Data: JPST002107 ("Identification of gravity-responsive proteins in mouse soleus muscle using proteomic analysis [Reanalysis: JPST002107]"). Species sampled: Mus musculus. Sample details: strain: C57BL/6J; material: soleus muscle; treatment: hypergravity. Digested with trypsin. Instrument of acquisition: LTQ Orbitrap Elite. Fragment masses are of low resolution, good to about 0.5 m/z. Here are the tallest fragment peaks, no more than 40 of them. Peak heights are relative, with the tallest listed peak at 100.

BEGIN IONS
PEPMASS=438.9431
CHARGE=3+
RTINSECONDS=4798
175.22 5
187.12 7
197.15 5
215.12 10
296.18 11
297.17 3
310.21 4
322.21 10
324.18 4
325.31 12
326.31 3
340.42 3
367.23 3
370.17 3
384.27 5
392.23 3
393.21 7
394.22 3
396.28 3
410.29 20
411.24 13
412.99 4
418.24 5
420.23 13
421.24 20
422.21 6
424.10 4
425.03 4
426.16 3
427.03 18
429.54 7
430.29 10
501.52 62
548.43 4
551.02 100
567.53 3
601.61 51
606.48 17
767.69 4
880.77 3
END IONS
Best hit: ITVPKDLLIFR
Chance of being right: 99%
Elemental formula: C63H107N15O15; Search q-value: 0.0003; Source protein: Mannose-6-phosphate isomerase (Mpi, Q924M7); Order taken from the database: P4-L7
Annotated peaks: 175.22 [y1]; 187.12 [a2]; 197.15 [b2-H2O]; 215.12 [b2]; 296.18 [b3-H2O]; 322.21 [y2]; 384.27 [b7 2+]; 393.21 [b4-H2O]; 418.24 [y3-NH3]; 501.52 [y8 2+]; 548.43 [y4]; 551.02 [y9 2+]; 601.61 [y10 2+]